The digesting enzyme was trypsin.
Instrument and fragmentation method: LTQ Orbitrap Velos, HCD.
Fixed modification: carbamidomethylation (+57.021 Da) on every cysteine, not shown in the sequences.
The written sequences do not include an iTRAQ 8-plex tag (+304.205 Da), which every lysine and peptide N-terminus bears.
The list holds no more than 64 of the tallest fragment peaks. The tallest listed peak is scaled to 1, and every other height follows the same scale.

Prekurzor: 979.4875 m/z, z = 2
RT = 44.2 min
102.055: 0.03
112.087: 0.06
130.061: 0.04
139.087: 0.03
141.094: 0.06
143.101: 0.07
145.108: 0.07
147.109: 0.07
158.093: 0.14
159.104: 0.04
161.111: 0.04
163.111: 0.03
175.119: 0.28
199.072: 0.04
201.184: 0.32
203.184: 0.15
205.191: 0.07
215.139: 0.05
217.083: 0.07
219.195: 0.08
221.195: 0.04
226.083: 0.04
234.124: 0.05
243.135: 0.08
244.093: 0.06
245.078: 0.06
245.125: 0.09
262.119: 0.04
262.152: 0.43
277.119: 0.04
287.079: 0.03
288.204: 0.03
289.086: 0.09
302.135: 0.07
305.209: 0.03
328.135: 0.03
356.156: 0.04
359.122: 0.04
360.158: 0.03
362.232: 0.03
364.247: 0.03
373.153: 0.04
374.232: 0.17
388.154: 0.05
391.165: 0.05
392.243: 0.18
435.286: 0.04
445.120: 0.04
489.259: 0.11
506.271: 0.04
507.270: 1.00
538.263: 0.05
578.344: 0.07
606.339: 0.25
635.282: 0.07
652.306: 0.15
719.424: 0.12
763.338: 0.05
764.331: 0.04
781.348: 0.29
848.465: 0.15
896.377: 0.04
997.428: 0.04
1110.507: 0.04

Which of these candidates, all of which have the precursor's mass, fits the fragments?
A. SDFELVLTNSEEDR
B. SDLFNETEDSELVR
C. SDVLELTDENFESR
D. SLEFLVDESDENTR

Option C.

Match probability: 0.99
Marked peaks:
- 102.055: immonium E
- 112.087: immonium R-NH3
- 158.093: y1-NH3
- 175.119: y1
- 199.072: int TD-H2O
- 215.139: int LT
- 217.083: int TD
- 226.083: int EN-H2O
- 234.124: int NF-CO
- 243.135: int LE
- 244.093: int EN
- 245.078: int DE
- 245.125: y2-NH3
- 262.119: int NF
- 262.152: y2
- 277.119: int FE
- 305.209: tag ion
- 359.122: int DEN
- 364.247: a1
- 373.153: int ENF-H2O
- 391.165: int ENF
- 392.243: b1
- 489.259: b2-H2O
- 507.270: b2
- 538.263: y4
- 578.344: a3
- 606.339: b3
- 635.282: y5-NH3
- 652.306: y5
- 719.424: b4
- 763.338: y6-H2O
- 764.331: y6-H2O isotope
- 781.348: y6
- 848.465: b5
- 896.377: y7
- 997.428: y8
- 1110.507: y9